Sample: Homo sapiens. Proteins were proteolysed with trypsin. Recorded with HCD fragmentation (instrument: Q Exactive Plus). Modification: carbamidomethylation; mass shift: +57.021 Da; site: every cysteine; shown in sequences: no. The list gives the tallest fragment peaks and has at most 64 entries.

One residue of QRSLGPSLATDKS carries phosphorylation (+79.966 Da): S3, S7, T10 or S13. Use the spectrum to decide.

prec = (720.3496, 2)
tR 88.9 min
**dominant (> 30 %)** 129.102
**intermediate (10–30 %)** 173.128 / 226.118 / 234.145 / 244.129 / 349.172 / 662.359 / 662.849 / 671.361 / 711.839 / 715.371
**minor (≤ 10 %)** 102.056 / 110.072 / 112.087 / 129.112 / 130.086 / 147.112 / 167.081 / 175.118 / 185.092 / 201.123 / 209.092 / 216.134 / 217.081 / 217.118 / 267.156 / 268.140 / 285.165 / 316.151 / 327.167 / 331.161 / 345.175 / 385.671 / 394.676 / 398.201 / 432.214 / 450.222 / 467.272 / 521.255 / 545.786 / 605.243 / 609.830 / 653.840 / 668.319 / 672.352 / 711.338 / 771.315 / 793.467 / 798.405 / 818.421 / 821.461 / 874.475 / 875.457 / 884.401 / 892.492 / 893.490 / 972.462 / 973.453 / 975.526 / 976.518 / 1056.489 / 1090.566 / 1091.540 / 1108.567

Modified at S3: QRS[Phospho]LGPSLATDKS. Placement on S3 fits y8 at 818.421 and y9 at 875.457; placement on S7 does not. Placement on S3 fits y4 at 450.222, y5 at 521.255 and y9 at 875.457; placement on T10 does not. It is S3, and not S13, that fits y2 at 234.145, y3 at 349.172 and y9 at 875.457.

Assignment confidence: confident
What each peak is: [(234.145, "y2"), (671.361, "p-H3PO4^2"), (349.172, "y3"), (711.839, "p-NH3^2"), (875.457, "y9"), (1108.567, "b11-H3PO4"), (521.255, "y5"), (268.140, "b2-NH3"), (450.222, "y4"), (285.165, "b2"), (605.243, "b5-NH3"), (973.453, "b9-NH3"), (821.461, "b8-H3PO4"), (345.175, "internal TDK"), (467.272, "b4-H3PO4"), (327.167, "internal TDK-H2O"), (267.156, "b2-H2O"), (972.462, "b9-H2O"), (432.214, "y4-H2O"), (1091.540, "b10"), (893.490, "b9-H3PO4 isotope"), (711.338, "p-H2O^2"), (892.492, "b9-H3PO4"), (394.676, "b7-H2O^2"), (818.421, "y8"), (129.112, "immonium R"), (216.134, "y2-H2O"), (331.161, "y3-H2O"), (217.118, "y2-NH3"), (112.087, "immonium R-NH3")]